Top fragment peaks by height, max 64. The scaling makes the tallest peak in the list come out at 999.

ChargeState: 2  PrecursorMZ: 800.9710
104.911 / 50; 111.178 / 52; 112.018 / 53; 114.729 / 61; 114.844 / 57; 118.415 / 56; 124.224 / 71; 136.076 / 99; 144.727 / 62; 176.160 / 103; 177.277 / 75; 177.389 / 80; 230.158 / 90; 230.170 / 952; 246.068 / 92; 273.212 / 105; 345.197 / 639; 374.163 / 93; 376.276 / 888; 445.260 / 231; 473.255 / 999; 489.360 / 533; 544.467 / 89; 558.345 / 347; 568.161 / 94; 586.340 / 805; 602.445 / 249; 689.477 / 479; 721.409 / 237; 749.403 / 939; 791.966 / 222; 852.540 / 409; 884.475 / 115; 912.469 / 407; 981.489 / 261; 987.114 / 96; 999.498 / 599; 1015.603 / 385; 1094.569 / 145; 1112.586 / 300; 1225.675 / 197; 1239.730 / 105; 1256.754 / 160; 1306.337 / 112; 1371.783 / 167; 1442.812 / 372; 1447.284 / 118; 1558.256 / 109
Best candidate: [TMT6plex]-DQLYYSLLK[TMT6plex] (confidence 0.99)
Molecular formula: C70[13C]8H123N13[15N]2O20 | Monoisotopic mass: 1599.9278 Da | Intensity explained: 83% | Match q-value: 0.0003 | Source protein: Leucine-rich PPR motif-containing protein, mitochondrial (LRPPRC, A0A8C0NJH3) | Precursor neutral mass: 1599.927 Da
Annotated peaks:
136.076  Y immonium
230.170  intact tag
345.197  b1
376.276  y1
445.260  a2
473.255  b2
489.360  y2
558.345  a3
586.340  b3
602.445  y3
689.477  y4
721.409  a4
749.403  b4
791.966  prec-H2O^2+
852.540  y5
884.475  a5
912.469  b5
981.489  b6-H2O
999.498  b6
1015.603  y6
1094.569  b7-H2O
1112.586  b7
1225.675  b8
1239.730  y8-NH3
1256.754  y8

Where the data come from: Source organism: Canis lupus familiaris. APEX2 biotin-phenol labelling, SP3 digestion with trypsin, TMT10plex labelling, high-pH fractionation into 6 fractions, nanoLC on Orbitrap Fusion Lumos, data-dependent acquisition. Sample details: strain: MDCK-II. Digestion enzyme: trypsin. Instrument: Orbitrap Fusion Lumos.